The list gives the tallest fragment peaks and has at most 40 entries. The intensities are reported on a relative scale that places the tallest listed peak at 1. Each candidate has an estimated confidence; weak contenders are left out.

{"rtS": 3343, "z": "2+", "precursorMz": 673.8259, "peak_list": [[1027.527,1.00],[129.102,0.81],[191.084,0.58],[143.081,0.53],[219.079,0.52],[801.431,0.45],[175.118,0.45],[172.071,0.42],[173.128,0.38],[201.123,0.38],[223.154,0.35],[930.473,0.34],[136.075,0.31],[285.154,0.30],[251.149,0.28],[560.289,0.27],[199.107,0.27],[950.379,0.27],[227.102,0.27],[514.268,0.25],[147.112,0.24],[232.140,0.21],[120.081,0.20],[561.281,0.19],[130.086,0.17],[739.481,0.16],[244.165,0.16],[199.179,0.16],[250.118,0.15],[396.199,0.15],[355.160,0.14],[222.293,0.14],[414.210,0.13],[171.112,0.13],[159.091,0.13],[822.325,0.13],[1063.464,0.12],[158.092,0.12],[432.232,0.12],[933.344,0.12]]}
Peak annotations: y1 +R = 175.118; y3 +AW = 432.232; y4 +Q = 560.289; y6 +QL = 801.431; y7 +E = 930.473; y8 +P = 1027.527; y8^2 = 514.268; b2 +SM = 219.079; y1-17 = 158.092; a2 = 191.084; internal PEQ = 355.160; imm(W) = 159.091
Suggested sequence: SMTPEQLQAWR
Estimated probability: 99%
Chemical formula: C58H91N17O18S; Precursor error: -5.7 ppm; Explained intensity: 38%; Bond coverage: 7 of 10; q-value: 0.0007; Taxon: Mus musculus; Termini: one end was not made by the enzyme; Order not shown by the fragments: S1-M2, Q6-L7, A9-W10

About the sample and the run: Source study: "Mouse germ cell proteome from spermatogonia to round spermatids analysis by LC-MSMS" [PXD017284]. The sample was prepared from Mus musculus. Recorded for this sample: material: male germ cells; fraction: fraction 3. Protease: trypsin. Measured on Q Exactive HF (HCD).